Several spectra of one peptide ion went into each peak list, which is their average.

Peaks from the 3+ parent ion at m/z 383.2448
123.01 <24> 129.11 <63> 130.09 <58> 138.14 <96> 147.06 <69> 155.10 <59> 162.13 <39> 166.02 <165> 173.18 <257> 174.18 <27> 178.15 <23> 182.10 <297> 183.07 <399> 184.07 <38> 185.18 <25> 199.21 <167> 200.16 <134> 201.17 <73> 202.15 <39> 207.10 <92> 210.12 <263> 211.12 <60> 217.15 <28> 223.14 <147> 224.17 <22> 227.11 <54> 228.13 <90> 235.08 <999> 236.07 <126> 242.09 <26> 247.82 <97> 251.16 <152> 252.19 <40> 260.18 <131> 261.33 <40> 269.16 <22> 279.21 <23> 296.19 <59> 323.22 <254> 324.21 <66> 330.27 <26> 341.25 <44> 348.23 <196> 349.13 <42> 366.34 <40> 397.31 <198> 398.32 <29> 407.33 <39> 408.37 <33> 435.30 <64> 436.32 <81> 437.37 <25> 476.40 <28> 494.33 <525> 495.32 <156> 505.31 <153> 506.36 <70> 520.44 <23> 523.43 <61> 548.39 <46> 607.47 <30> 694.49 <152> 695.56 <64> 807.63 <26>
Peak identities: 147.06: y1 +K | 260.18: y2 +I | 397.31: y3 +H | 199.21: y3^2+ | 494.33: y4 +P | 247.82: y4^2+ | 607.47: y5 +L | 694.49: y6 +S | 807.63: y7 +L | 228.13: b2 +QV | 341.25: b3 +L | 129.11: y1-H2O | 210.12: b2-H2O | 323.22: b3-H2O | 398.32: y3 13C | 495.32: y4 13C | 695.56: y6 13C
Candidate peptides:
* QVLLSLPHIK, probability 99%
Chemical formula: C54H94N14O13
Monoisotopic mass: 1146.7125 Da

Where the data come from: In terms of species, the sample is from Zea mays. Fragment ions were generated by HCD. Expect fragment mass errors of up to 0.5 m/z.